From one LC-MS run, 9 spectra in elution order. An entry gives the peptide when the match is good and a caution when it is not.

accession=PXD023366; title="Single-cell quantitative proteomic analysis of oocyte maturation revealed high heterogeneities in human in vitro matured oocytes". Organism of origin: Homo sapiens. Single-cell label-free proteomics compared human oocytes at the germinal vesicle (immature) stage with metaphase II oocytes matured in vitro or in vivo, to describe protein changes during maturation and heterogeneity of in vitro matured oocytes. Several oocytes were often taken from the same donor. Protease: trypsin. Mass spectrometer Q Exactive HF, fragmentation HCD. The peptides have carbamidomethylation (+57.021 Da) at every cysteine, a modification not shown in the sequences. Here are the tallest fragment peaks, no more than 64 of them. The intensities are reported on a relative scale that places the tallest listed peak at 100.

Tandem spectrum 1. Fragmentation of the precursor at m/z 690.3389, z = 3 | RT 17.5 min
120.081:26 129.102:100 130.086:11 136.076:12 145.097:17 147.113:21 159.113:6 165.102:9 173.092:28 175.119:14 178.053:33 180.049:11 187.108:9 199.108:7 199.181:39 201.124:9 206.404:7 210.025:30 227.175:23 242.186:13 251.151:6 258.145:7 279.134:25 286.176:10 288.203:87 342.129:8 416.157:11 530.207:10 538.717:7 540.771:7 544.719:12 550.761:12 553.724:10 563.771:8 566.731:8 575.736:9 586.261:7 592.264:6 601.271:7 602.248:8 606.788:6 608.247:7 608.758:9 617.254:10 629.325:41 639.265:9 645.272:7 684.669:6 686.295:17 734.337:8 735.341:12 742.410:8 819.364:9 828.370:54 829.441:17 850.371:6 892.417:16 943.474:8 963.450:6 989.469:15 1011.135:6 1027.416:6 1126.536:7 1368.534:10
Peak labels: 145.097 (a2), 173.092 (b2), 175.119 (y1), 286.176 (b3), 288.203 (y2), 342.129 (PED internal), 530.207 (PETSD internal), 540.771 (b10(2+)), 563.771 (y9(2+)), 629.325 (y5), 742.410 (y6), 819.364 (y14-H2O(2+)), 828.370 (y14(2+)), 829.441 (y7), 892.417 (y15(2+)), 943.474 (b9), 989.469 (y8), 1126.536 (y9)
Likeliest peptide: TAIKPETSDHCSLPEDLR
Certainty: 99%

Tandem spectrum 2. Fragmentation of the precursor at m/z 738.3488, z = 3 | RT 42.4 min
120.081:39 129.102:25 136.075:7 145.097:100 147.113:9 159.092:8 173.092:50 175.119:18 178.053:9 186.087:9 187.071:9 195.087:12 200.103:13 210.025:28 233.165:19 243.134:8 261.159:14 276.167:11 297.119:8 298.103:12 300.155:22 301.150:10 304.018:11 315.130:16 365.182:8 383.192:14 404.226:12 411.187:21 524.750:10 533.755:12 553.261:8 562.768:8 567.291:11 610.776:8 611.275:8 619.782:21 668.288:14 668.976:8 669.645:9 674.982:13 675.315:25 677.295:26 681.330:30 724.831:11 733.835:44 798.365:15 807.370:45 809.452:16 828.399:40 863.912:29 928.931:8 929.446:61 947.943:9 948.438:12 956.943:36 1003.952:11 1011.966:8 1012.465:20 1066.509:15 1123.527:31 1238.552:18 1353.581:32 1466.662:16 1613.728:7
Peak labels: 120.081 (imm(F)), 136.075 (imm(Y)), 145.097 (a2), 173.092 (b2), 175.119 (y1), 186.087 (QG internal), 187.071 (GE internal), 195.087 (GH internal), 200.103 (AQ internal), 233.165 (LF-CO internal), 243.134 (EL internal), 261.159 (LF internal), 276.167 (y2), 297.119 (QGE-H2O internal), 300.155 (GEL internal), 301.150 (b3), 315.130 (QGE internal), 404.226 (y3), 524.750 (y8-H2O(2+)), 533.755 (y8(2+)), 553.261 (y9-H2O(2+)), 567.291 (y4), 610.776 (y10-H2O(2+)), 611.275 (y10-H2O(2+) 13C), 619.782 (y10(2+)), 668.288 (y11-H2O(2+)), 677.295 (y11(2+)), 681.330 (y5), 724.831 (y12-H2O(2+)), 733.835 (y12(2+)), 798.365 (y13-H2O(2+)), 807.370 (y13(2+)), 828.399 (y6), 863.912 (y14(2+)), 929.446 (y7), 947.943 (y16-H2O(2+)), 948.438 (y16-NH3(2+)), 956.943 (y16(2+)), 1011.966 (y17-H2O(2+)), 1012.465 (y17-NH3(2+)), 1066.509 (y8), 1123.527 (y9), 1238.552 (y10), 1353.581 (y11), 1466.662 (y12), 1613.728 (y13)
Likeliest peptide: TAQGELFLDDGHTFNYQTR
Certainty: 99%

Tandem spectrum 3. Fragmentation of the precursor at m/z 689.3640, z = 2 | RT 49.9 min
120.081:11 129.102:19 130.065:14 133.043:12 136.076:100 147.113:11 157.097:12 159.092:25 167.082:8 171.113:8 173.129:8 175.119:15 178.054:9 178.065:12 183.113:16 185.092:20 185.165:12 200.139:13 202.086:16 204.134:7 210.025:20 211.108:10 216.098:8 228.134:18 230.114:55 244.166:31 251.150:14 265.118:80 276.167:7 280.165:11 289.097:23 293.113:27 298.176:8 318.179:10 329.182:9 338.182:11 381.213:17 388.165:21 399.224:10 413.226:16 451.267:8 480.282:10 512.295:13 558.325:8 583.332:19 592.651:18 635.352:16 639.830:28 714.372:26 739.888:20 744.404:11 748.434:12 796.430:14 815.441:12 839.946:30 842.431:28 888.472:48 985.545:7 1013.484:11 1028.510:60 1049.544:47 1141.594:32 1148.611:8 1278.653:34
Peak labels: 159.092 (imm(W)), 175.119 (y1), 276.167 (y2), 338.182 (VHT internal), 413.226 (y3), 512.295 (y4), 583.332 (y5), 639.830 (y10(2+)), 714.372 (y6), 842.431 (y7), 1028.510 (y8), 1141.594 (y9), 1278.653 (y10)
Likeliest peptide: VHLWQMAVHTR
Certainty: 99%

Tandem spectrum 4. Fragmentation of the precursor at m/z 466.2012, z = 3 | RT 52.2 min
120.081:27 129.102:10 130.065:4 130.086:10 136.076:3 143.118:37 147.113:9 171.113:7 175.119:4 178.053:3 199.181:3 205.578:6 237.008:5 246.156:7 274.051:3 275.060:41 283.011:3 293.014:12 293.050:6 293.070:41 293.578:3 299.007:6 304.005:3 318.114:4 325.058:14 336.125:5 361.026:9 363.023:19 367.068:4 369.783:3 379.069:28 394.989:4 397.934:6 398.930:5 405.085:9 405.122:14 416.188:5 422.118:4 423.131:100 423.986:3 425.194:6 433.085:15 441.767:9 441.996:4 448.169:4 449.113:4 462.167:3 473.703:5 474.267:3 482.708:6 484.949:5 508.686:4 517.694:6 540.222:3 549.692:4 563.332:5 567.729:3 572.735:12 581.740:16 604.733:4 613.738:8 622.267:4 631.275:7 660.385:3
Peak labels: -
Likeliest peptide: no reliable match

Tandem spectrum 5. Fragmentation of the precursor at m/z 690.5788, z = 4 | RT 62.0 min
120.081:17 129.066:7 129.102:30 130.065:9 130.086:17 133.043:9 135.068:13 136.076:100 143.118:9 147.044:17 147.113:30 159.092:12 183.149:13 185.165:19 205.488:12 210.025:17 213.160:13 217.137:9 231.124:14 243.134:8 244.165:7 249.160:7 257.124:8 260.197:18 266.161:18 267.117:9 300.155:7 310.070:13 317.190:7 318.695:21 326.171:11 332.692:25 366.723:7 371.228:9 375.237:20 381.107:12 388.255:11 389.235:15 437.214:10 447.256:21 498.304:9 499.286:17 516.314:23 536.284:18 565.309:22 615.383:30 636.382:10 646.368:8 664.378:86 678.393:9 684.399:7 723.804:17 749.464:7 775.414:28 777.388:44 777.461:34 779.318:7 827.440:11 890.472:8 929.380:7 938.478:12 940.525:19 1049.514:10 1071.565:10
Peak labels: 129.102 (y1-H2O), 130.086 (y1-NH3), 133.043 (imm(C(cam))), 136.076 (imm(Y)), 147.113 (y1), 185.165 (VI-CO internal), 213.160 (VI internal), 243.134 (LE internal), 257.124 (QQ internal), 260.197 (y2), 266.161 (b2), 300.155 (GLE internal), 326.171 (PID internal), 332.692 (b6(2+)), 371.228 (y3-NH3), 388.255 (y3), 389.235 (b7(2+)), 437.214 (HGLE internal), 498.304 (y4-H2O), 499.286 (y4-NH3), 516.314 (y4), 565.309 (b5), 615.383 (y5), 636.382 (a6), 646.368 (b6-H2O), 664.378 (b6), 749.464 (a7), 775.414 (y6), 777.461 (b7), 938.478 (y7), 940.525 (b8), 1049.514 (y8-H2O)
Likeliest peptide: KHGLEVIYM[+15.9949]IEPIDEYCVQQLK with a calcium ion in place of two protons (+37.947 Da); the site is not settled
Certainty: 65%
Competing matches: KHGLEVIYMIEP[+15.9949]IDEYCVQQLK + a calcium ion in place of two protons (+37.947 Da) (site open) (20%)

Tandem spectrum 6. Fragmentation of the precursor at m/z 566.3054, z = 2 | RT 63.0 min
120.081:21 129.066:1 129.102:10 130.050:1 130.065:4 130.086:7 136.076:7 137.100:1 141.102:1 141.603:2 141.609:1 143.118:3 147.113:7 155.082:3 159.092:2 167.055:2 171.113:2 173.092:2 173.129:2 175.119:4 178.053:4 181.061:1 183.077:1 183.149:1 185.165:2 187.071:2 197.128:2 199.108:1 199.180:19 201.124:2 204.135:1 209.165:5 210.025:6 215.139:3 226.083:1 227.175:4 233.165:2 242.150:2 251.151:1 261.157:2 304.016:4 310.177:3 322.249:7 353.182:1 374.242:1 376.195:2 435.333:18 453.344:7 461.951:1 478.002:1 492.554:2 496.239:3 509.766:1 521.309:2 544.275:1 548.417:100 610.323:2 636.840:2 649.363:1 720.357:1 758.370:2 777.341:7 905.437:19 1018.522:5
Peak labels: 120.081 (imm(F)), 129.102 (y1-H2O), 130.086 (y1-NH3), 147.113 (y1), 199.180 (a2), 209.165 (b2-H2O), 227.175 (b2), 374.242 (b3), 509.766 (y8(2+)), 544.275 (y4), 758.370 (y6), 905.437 (y7), 1018.522 (y8)
Likeliest peptide: IIFVDEVFK, carrying a sodium ion in place of a proton (+21.982 Da) at an undetermined site
Certainty: 90%

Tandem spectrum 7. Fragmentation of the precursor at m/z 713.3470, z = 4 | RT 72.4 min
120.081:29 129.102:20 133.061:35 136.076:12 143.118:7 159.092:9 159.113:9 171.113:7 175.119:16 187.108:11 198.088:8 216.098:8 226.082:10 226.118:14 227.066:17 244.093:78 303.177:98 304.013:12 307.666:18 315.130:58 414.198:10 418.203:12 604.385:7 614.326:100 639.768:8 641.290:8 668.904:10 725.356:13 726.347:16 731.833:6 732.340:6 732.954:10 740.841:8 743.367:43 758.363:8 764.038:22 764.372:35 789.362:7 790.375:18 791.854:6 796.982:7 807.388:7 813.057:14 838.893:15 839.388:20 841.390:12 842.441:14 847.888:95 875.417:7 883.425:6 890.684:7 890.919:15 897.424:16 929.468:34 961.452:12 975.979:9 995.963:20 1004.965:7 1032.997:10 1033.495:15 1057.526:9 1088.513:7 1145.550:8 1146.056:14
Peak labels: 120.081 (imm(F)), 143.118 (AV-CO internal), 159.113 (VS-CO internal), 171.113 (AV internal), 175.119 (y1), 187.108 (VS internal), 216.098 (a2), 226.082 (b2-H2O), 226.118 (PQ internal), 227.066 (b2-NH3), 244.093 (b2), 303.177 (y2), 307.666 (y5(2+)), 315.130 (b3), 414.198 (b4), 418.203 (y3), 614.326 (y5), 641.290 (b6-NH3), 725.356 (y6-H2O), 726.347 (y6-NH3), 743.367 (y6), 791.854 (y14(2+)), 841.390 (y15(2+)), 842.441 (y7), 890.919 (y16(2+)), 929.468 (y8), 975.979 (y18(2+)), 1032.997 (y19(2+)), 1033.495 (y19(2+) 13C), 1057.526 (y9), 1088.513 (y20-NH3(2+)), 1145.550 (y21(2+)), 1146.056 (y21(2+) 13C)
Likeliest peptide: DQAVFPQNGLVVSSVDVQSVEPVDQR and a calcium ion in place of two protons (+37.947 Da), position not fixed by the fragments
Certainty: 90%

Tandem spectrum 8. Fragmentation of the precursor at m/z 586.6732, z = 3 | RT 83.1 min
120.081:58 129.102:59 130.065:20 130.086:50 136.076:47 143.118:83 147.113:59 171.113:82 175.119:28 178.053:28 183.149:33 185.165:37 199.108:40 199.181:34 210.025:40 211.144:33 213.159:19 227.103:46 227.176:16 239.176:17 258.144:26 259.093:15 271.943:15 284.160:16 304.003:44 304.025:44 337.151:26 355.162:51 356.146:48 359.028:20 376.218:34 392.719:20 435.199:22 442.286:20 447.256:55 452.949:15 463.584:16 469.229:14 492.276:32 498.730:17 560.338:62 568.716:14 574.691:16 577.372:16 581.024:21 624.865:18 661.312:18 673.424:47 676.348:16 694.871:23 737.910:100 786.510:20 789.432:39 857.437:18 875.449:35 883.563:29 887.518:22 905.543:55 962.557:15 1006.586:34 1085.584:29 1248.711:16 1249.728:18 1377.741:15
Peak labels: 129.102 (y1-H2O), 130.086 (y1-NH3), 143.118 (a2), 147.113 (y1), 171.113 (b2), 183.149 (LP-CO internal), 199.108 (TP internal), 199.181 (LL-CO internal), 211.144 (LP internal), 227.103 (PE internal), 227.176 (LL internal), 258.144 (y2-NH3), 376.218 (y3), 442.286 (y8(2+)), 447.256 (y4), 492.276 (b5-H2O), 560.338 (y5), 624.865 (y11(2+)), 661.312 (b6), 673.424 (y6), 737.910 (y13(2+)), 786.510 (y7), 857.437 (b8-H2O), 875.449 (b8), 883.563 (y8), 1085.584 (b10), 1248.711 (y11), 1377.741 (y12)
Likeliest peptide: GLLPEELTPLILATQK plus a sodium ion in place of a proton (+21.982 Da), site not determined
Certainty: 90%

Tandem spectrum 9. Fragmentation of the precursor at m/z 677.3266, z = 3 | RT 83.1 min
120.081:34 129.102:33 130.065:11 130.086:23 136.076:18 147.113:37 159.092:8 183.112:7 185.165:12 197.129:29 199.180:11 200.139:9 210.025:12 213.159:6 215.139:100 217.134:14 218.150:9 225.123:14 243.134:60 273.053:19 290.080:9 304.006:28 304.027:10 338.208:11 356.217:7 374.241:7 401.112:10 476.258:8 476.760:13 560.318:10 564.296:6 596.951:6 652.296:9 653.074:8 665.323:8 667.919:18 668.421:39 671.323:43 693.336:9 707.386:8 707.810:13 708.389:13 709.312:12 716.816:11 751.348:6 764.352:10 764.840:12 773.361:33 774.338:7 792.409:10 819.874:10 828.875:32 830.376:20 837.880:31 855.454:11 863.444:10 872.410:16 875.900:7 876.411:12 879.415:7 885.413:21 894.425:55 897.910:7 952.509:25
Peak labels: 129.102 (y1-H2O), 130.086 (y1-NH3), 147.113 (y1), 200.139 (y2-H2O), 215.139 (a2), 218.150 (y2), 225.123 (b2-H2O), 243.134 (b2), 338.208 (b3-H2O), 356.217 (b3), 564.296 (y6), 671.323 (prec-H2O(3+)), 693.336 (y7), 707.810 (y14-H2O(2+)), 716.816 (y14(2+)), 764.352 (y15-H2O(2+)), 764.840 (y15-NH3(2+)), 773.361 (y15(2+)), 792.409 (y8), 828.875 (y16-H2O(2+)), 837.880 (y16(2+)), 863.444 (y9), 885.413 (y17-H2O(2+)), 894.425 (y17(2+))
Likeliest peptide: ELLELEALSMAVESTGTAK with a calcium ion in place of two protons (+37.947 Da); the site is not settled
Certainty: 90%